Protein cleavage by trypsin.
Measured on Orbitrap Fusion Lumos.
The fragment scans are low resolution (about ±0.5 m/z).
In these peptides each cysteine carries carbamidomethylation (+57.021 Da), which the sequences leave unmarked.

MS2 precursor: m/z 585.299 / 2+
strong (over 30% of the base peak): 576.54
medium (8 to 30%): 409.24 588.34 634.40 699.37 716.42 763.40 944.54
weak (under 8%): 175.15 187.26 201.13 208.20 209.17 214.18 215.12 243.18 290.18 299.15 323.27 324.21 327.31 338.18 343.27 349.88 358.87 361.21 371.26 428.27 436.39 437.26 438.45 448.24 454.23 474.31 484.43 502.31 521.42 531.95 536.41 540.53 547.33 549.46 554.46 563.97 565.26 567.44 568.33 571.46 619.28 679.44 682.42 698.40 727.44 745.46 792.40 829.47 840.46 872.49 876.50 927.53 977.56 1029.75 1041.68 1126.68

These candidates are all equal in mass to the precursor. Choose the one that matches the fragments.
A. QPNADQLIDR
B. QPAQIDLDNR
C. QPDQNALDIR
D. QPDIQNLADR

D
Matched b and y ions per candidate: 5 for A, 6 for B, 5 for C and 12 for D.

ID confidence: very strong
Marked peaks: 576.54 prec-H2O++ | 716.42 y6 | 588.34 y5 | 944.54 y8 | 699.37 y6-NH3 | 361.21 y3 | 977.56 b9-H2O | 474.31 y4 | 324.21 b3-NH3 | 829.47 y7 | 437.26 b4-NH3 | 792.40 b7-NH3 | 521.42 y9++ | 175.15 y1 | 209.17 b2-NH3 | 679.44 b6-NH3 | 290.18 y2 | 438.45 b4-NH3 13C